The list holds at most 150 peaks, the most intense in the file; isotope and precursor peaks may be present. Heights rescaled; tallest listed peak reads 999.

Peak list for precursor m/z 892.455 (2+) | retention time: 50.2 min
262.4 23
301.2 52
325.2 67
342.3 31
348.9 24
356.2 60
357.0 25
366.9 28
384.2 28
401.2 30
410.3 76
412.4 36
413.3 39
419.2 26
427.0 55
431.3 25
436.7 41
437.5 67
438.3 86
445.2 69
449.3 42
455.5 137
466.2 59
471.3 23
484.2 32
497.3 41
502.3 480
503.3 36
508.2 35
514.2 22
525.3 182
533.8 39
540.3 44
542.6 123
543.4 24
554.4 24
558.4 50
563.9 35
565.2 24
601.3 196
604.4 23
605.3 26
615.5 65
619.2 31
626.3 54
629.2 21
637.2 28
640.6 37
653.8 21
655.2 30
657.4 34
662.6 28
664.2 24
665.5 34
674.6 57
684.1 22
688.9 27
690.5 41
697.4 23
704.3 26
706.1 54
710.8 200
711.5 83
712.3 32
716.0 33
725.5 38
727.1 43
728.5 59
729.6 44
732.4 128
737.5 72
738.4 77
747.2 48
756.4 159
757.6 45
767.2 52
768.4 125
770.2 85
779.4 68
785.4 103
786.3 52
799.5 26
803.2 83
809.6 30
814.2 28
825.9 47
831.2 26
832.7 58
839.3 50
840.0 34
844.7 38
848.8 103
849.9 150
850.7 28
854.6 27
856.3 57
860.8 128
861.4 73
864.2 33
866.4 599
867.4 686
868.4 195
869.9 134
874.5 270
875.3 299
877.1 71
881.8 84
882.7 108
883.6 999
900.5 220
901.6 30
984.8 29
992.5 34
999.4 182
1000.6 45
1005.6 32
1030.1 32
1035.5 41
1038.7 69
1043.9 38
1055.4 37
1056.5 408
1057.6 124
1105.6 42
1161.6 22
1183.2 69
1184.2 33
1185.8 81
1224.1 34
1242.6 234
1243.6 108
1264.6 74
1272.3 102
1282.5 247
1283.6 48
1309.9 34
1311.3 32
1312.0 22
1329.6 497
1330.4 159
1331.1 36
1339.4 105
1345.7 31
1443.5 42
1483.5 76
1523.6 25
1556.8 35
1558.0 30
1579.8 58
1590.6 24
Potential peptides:
1. QVNISGEGVPAMVGSGPGK | near certain, 99%
Elemental formula: C75H126N22O26S | Theoretical neutral mass: 1782.8934 Da | Matched intensity: 53% | Bond coverage: 14 of 18 | Precursor neutral mass: 1782.895 Da | Order not fixed by the main ion series: Q1-V2, S15-G16, P17-K19
Fragment annotation:
883.6	parent-18^2+
867.4	b(9)-17
866.4	b(9)-18
1329.6	y(15)
502.3	y(6)
1056.5	y(12)
1282.5	b(13)
1242.6	y(14)
900.5	y(10)
601.3	y(7)
868.4	b(9)-17 isotope
525.3	b(5)-17
999.4	y(11)
1330.4	y(15) isotope
732.4	y(8)
768.4	b(8)-17
1057.6	y(12) isotope
1243.6	y(14) isotope
1339.4	b(14)
785.4	b(8)
438.3	b(4)-17
803.2	y(9)
1185.8	y(13)
1264.6	b(13)-18
445.2	y(5)
325.2	b(3)-17
767.2	b(8)-18
301.2	y(3)
1283.6	b(13) isotope
1035.5	b(11)-17
503.3	y(6) isotope
1556.8	y(17)
484.2	y(6)-18
342.3	b(3)
901.6	y(10) isotope
514.2	a(5)

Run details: This one is from Methanomassiliicoccus luminyensis B10. Digestion of the proteins employed trypsin. The instrument was LTQ Orbitrap, and the fragmentation method was CID. Expect fragment mass errors of up to 0.5 m/z.